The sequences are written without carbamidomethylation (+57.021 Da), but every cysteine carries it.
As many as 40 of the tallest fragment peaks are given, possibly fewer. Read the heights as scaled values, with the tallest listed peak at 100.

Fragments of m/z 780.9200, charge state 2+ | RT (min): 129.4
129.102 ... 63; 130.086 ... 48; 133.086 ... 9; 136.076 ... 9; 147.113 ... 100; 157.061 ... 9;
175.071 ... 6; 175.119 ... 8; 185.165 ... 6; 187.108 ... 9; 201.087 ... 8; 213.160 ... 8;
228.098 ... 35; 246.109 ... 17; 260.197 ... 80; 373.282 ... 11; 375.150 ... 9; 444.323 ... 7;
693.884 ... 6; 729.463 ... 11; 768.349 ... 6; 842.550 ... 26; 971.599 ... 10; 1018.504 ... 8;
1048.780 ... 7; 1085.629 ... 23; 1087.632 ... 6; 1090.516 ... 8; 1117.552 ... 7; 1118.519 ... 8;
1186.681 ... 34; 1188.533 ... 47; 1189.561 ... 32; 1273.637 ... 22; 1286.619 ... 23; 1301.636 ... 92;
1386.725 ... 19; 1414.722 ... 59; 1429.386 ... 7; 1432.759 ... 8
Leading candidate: SSAETNELREALLK (high, 99%)
Mods: none
Calculated mass: 1559.8155 Da
Mass error: +6.4 ppm
Matched intensity: 76%
Source protein: NEDD4-binding protein 1 (N4BP1, O75113)
Taxon: Homo sapiens
Precursor neutral mass: 1559.825 Da
Order taken from the database: R9-E10
Peak identities:
129.102 ... 63 (y1-H2O); 130.086 ... 48 (y1-NH3); 133.086 ... 9 (none); 136.076 ... 9 (none); 147.113 ... 100 (y1); 157.061 ... 9 (b2-H2O);
175.071 ... 6 (b2); 175.119 ... 8 (none); 185.165 ... 6 (none); 187.108 ... 9 (none); 201.087 ... 8 (int AE); 213.160 ... 8 (none);
228.098 ... 35 (b3-H2O); 246.109 ... 17 (b3); 260.197 ... 80 (y2); 373.282 ... 11 (y3); 375.150 ... 9 (b4); 444.323 ... 7 (y4);
693.884 ... 6 (y12²⁺); 729.463 ... 11 (y6); 768.349 ... 6 (none); 842.550 ... 26 (y7); 971.599 ... 10 (y8); 1018.504 ... 8 (none);
1048.780 ... 7 (none); 1085.629 ... 23 (y9); 1087.632 ... 6 (none); 1090.516 ... 8 (none); 1117.552 ... 7 (none); 1118.519 ... 8 (none);
1186.681 ... 34 (y10); 1188.533 ... 47 (none); 1189.561 ... 32 (none); 1273.637 ... 22 (a12); 1286.619 ... 23 (none); 1301.636 ... 92 (b12);
1386.725 ... 19 (a13); 1414.722 ... 59 (b13); 1429.386 ... 7 (none); 1432.759 ... 8 (none)

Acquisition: The sample analysed here came from Homo sapiens. Digestion was done with trypsin. Fragmentation mode: HCD.